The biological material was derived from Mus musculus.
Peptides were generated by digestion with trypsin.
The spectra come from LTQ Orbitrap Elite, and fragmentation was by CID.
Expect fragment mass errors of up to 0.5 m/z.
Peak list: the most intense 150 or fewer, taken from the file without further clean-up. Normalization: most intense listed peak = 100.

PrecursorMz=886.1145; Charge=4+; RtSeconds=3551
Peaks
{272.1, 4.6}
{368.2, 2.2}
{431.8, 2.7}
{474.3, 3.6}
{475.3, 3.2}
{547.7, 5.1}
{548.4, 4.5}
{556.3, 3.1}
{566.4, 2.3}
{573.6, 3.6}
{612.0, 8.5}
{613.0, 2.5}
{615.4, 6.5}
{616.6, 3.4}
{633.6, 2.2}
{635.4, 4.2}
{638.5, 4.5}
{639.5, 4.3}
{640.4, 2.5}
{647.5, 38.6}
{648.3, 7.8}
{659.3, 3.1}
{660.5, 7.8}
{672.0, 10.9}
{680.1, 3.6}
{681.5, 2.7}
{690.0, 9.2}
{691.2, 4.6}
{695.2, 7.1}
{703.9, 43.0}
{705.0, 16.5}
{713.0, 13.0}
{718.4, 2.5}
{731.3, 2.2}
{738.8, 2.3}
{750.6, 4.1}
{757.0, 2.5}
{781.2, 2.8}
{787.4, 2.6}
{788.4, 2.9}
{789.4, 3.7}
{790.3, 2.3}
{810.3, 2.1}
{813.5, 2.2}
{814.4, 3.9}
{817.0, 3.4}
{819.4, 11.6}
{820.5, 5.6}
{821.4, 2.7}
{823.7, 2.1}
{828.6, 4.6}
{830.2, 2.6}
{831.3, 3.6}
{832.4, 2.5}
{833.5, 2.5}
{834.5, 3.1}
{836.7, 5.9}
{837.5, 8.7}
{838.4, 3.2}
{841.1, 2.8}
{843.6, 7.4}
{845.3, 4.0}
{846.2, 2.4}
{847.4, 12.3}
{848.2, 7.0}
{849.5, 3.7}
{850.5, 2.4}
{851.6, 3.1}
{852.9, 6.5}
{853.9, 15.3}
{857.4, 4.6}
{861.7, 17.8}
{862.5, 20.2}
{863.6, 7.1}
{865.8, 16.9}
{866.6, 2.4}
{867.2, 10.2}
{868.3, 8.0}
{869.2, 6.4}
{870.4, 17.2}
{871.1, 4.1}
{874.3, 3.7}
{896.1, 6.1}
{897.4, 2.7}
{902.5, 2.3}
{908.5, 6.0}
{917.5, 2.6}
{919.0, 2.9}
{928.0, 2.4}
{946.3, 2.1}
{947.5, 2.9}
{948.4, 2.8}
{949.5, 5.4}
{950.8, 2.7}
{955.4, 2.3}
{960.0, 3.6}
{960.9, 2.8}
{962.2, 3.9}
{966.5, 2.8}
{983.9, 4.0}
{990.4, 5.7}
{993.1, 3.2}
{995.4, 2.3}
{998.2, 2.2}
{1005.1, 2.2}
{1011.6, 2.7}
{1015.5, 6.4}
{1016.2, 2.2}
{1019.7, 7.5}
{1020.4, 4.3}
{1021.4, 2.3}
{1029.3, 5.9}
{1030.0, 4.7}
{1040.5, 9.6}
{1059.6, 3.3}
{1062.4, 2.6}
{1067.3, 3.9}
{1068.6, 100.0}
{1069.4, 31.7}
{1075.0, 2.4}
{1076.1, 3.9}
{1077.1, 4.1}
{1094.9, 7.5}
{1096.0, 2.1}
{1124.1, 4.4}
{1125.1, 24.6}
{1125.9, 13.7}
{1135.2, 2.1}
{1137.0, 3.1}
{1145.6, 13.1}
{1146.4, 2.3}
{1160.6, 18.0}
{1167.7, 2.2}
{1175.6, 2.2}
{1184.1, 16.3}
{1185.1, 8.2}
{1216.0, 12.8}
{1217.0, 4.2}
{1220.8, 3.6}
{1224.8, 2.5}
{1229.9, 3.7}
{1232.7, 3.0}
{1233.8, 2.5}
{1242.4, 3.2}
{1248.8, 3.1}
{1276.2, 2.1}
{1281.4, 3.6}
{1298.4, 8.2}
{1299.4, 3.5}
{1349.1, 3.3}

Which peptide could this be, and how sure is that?
M(ox)LPHAPGVQM(ox)QAIPEDAVHEDS(ph)GDEDGEDPDK
Probability correct: 0.98

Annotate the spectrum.
1068.6 y19++, 703.9 b13++, 647.5 b12++, 1125.1 y20++, 862.5 y15++, 1160.6 y21++, 861.7 precursor-H3PO4++++, 1145.6 y11-H3PO4, 713.0 y19+++, 819.4 b8, 612.0 b11++, 1298.4 y23++, 820.5 b8 M+1, 947.5 b9, 1146.4 y11-H3PO4 M+1

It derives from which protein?
Histone deacetylase 2 (Hdac2, P70288), residues 373 to 404.

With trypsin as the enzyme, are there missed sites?
There are none.

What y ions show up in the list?
y15, y19, y20, y21 and y23.

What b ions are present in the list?
b8, b9, b11, b12 and b13.